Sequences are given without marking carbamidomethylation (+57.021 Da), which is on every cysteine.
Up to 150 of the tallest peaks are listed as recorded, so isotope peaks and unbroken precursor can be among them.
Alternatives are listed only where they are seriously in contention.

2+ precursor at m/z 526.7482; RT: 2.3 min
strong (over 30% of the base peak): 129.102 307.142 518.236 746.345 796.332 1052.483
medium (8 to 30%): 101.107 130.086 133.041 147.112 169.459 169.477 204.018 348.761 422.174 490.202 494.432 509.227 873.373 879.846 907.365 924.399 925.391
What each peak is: 147.112 y1 +K, 307.142 y2 +C, 422.174 y3 +D, 796.332 y6 +TCL, 924.399 y7 +Q, 518.236 b4, 746.345 b6 +LD, 129.102 y1-18, 130.086 y1-17, 907.365 y7-17, 101.107 a1, 1052.483 parent, 133.041 imm C(cam)
First choice: KQTCLDCK
Estimated probability: 0.99
Also possible: nothing close
Modified residues: only the fixed ones; Error: +2.7 ppm; Intensity explained: 77%; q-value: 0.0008; Precursor neutral mass: 1051.482 Da; Stretches of unproven order: T3-C4

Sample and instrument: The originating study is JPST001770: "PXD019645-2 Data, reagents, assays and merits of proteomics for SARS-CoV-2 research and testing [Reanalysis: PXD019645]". The sample was digested using trypsin. What were the spectra measured on? Orbitrap Fusion Lumos.